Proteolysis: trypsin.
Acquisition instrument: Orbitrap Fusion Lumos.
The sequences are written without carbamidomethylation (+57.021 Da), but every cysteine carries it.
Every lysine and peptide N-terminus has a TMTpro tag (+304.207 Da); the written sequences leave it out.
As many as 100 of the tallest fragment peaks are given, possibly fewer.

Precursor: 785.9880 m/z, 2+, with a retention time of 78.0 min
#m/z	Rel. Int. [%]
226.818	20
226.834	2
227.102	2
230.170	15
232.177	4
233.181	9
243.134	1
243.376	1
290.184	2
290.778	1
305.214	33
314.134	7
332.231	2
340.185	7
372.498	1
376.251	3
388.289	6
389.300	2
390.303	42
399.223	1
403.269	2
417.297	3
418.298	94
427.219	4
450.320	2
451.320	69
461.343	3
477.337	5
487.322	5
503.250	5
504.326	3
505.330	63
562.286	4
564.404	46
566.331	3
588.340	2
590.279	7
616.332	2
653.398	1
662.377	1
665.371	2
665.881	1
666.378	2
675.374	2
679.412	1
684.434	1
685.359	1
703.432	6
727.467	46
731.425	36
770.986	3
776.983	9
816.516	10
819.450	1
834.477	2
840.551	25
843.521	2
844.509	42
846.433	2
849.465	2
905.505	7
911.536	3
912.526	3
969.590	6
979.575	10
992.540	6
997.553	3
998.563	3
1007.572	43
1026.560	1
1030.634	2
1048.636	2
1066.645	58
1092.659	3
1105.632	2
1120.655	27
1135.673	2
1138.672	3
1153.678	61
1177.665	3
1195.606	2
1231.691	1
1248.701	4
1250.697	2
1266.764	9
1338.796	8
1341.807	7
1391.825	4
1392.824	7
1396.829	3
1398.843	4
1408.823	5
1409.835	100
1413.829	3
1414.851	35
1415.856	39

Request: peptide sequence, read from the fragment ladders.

Precursor at m/z 785.9880 and 2+, hence neutral mass 1569.961 Da.

The y series goes from the C-terminus, and its starting value is water plus a proton (19.018):
y1 451.320: +432.302 = K(+304.21)
y2 564.404: +113.084 = L/I
y3 727.467: +163.063 = Y
y4 840.551: +113.084 = L/I
y5 969.590: +129.039 = E
y6 1066.645: +97.055 = P
y7 1153.678: +87.033 = S
Whole peptide (MH+) minus the last y ion: 417.29 = L/I with the terminal +304.21

b ladder as read from the N-terminus, with a proton (1.007) as the base:
b1 418.298: +417.291 = L/I with the terminal +304.21
b2 505.330: +87.032 = S
b4 731.425: +226.095 = a gap, perhaps E + P
b5 844.509: +113.084 = L/I
b6 1007.572: +163.063 = Y
b7 1120.655: +113.083 = L/I
How far from the last b ion to MH+ minus water? 432.30 = K(+304.21)

The peptide in the match is ISPELYLK, at 1569.963 Da by calculation. Caveat: nothing in these steps tells L from I.

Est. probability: 99%
Peak identities:
451.320,y1 +K
564.404,y2 +L
727.467,y3 +Y
840.551,y4 +L
969.590,y5 +E
1066.645,y6 +P
1153.678,y7 +S
418.298,b1 +I
505.330,b2 +S
731.425,b4 +PE
844.509,b5 +L
1007.572,b6 +Y
1120.655,b7 +L
1048.636,y6-H2O
1135.673,y7-H2O
487.322,b2-H2O
390.303,a1
477.337,a2
703.432,a4
816.516,a5
979.575,a6
1092.659,a7
776.983,prec-H2O 2+
227.102,internal-PE
243.134,internal-EL
314.134,internal-SPE
340.185,internal-PEL
427.219,internal-SPEL
503.250,internal-PELY
616.332,internal-PELYL
305.214,intact tag